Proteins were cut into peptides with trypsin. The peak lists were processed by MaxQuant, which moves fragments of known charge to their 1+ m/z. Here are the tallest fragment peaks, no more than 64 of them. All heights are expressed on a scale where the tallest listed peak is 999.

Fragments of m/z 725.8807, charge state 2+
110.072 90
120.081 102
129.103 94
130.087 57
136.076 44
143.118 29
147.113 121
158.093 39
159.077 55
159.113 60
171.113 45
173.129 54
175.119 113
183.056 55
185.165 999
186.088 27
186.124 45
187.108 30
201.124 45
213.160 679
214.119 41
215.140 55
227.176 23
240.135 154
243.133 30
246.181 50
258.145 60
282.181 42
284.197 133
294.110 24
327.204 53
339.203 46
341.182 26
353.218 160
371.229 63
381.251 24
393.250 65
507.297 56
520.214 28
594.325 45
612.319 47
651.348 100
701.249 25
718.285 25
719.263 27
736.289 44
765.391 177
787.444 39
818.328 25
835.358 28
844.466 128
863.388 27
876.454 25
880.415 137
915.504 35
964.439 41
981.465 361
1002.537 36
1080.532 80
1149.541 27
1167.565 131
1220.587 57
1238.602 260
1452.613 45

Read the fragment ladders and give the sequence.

Precursor m/z 725.8807, charge 2+, neutral mass 1449.747 Da.

Start at 19.018 (water plus a proton) and follow the y series from the C-terminus:
y1 147.113: +128.095 = K
y2 246.181: +99.068 = V
y3 393.250: +147.069 = F
y4 507.297: +114.047 = N
y5 594.325: +87.028 = S
y6 651.348: +57.023 = G
y7 765.391: +114.043 = N
y8 880.415: +115.024 = D
y9 981.465: +101.050 = T
y10 1080.532: +99.067 = V
y11 1167.565: +87.033 = S
y12 1238.602: +71.037 = A
The gap from the last y ion to the whole peptide (MH+) is 212.15, which corresponds to a gap that could be L/I + V

b series (read from the N-terminus; start 1.007, a proton):
b2 213.160: +212.153 = a gap that could be L/I + V
b3 284.197: +71.037 = A
b4 371.229: +87.032 = S

What the steps support is (212.153 Da)ASVTDNGSNFVK; they leave the rest open.

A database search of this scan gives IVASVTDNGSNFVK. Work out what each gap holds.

IV accounts for the 212.153 gap (calc. 212.152).
Peptide mass: 1449.746 Da (calculated).

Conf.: 99%
Assigned peaks: 147.11 [y1], 246.18 [y2], 393.25 [y3], 507.30 [y4], 594.33 [y5], 651.35 [y6], 765.39 [y7], 880.42 [y8], 981.47 [y9], 1080.53 [y10], 1167.57 [y11], 1238.60 [y12], 213.16 [b2], 284.20 [b3], 371.23 [b4], 129.10 [y1-H2O], 130.09 [y1-NH3], 863.39 [y8-NH3], 964.44 [y9-NH3], 1220.59 [y12-H2O], 353.22 [b4-H2O], 185.17 [a2], 143.12 [internal-VA-CO], 159.08 [internal-AS], 159.11 [internal-SV-CO], 171.11 [internal-VA], 173.13 [internal-VT-CO], 187.11 [internal-SV], 201.12 [internal-VT], 240.14 [internal-VAS-H2O], 258.15 [internal-VAS], 120.08 [F immonium]